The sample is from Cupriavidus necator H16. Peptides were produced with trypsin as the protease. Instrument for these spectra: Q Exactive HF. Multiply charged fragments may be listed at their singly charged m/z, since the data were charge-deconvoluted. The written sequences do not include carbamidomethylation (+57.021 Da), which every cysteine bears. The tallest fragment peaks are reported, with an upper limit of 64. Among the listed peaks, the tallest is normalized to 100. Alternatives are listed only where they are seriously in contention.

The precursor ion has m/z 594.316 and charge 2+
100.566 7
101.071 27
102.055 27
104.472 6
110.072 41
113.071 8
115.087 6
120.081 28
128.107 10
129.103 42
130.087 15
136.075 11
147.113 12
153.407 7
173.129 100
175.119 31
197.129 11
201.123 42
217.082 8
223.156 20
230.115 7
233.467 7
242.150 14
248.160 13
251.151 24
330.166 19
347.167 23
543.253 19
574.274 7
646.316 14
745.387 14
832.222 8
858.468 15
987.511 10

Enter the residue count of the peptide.
11 residues.

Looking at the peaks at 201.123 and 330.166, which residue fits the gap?
With a residue mass of 129.043, glutamate (E) matches the gap of 129.043.

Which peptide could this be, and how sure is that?
TVELVALDGDR [almost certain]

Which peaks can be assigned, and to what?
E immonium at 102.055; a(2) at 173.129; y(1) at 175.119; b(2) at 201.123; b(3) at 330.166; y(3) at 347.167; y(6) at 646.316; y(7) at 745.387; y(8) at 858.468; y(9) at 987.511

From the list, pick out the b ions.
b2 and b3.

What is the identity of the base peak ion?
The peak at m/z 173.129 is a(2): the first 2 residues (TV), charge 1+, minus CO.

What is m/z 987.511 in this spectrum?
You are looking at y(9) at m/z 987.511, which corresponds to the last 9 residues (ELVALDGDR), charge 1+.

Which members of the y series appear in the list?
y1, y3, y6, y7, y8 and y9.